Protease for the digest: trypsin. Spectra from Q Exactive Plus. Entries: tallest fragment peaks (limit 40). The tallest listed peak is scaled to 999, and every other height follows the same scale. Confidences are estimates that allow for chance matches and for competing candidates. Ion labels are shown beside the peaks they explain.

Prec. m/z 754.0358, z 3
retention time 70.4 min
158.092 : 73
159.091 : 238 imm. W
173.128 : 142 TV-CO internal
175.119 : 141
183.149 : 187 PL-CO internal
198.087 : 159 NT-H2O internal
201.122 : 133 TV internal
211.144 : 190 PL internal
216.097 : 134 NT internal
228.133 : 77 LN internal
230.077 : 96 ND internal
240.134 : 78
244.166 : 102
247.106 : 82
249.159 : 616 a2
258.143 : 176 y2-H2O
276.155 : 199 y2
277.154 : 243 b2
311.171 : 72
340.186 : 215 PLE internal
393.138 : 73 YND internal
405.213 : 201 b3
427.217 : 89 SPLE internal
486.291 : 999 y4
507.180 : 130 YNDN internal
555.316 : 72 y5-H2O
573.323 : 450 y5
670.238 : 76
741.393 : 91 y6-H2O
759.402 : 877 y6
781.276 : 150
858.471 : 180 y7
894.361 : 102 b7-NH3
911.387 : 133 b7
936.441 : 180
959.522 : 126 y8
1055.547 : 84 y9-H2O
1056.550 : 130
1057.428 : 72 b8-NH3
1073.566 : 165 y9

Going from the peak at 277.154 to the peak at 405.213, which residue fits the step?
The match is glutamine (Q): gap 128.059, residue mass 128.059.

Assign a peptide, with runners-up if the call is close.
YLQYNDNYLNTVWSPLEK
Reliability: confident

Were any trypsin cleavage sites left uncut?
It has none.

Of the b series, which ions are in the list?
b2, b3 and b7.